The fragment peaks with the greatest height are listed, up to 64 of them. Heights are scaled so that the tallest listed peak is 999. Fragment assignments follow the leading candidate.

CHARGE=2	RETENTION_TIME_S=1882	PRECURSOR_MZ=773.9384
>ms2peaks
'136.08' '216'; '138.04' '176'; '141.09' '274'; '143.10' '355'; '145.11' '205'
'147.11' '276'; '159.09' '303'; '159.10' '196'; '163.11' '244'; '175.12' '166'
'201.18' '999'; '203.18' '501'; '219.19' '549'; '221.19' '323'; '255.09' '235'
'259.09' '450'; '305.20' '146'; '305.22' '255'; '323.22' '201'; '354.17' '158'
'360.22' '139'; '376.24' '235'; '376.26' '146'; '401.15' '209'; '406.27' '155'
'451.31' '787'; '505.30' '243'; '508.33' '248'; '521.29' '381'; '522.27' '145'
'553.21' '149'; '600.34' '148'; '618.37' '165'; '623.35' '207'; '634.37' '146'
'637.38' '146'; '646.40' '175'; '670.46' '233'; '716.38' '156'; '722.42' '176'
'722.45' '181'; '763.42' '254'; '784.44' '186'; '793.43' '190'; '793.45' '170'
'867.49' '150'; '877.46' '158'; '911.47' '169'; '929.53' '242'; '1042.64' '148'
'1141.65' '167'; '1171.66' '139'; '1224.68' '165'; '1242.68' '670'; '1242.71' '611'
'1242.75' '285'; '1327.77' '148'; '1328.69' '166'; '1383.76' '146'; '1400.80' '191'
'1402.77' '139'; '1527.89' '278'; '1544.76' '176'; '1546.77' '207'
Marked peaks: y1 (451.31), b1 (406.27), b2 (521.29), b3 (634.37), b4 (763.42), intact tag (305.22)
Candidate: (+304.21)-TDLEFWK(+304.21) (good)
Modifications: an iTRAQ 8-plex tag on the N-terminus and an iTRAQ 8-plex tag on K7; Elemental formula: C59[13C]14H111N15[15N]2O19; Calculated mass: 1545.8653 Da; Bonds covered: 5 of 6; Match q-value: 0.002; Neutral mass: 1545.862 Da

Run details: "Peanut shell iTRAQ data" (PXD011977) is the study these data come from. Sample origin: Arachis hypogaea. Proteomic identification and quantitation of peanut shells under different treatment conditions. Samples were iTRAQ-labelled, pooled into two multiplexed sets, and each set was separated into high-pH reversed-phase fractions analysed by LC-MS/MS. Cleaved with trypsin. Data acquired on TripleTOF 5600.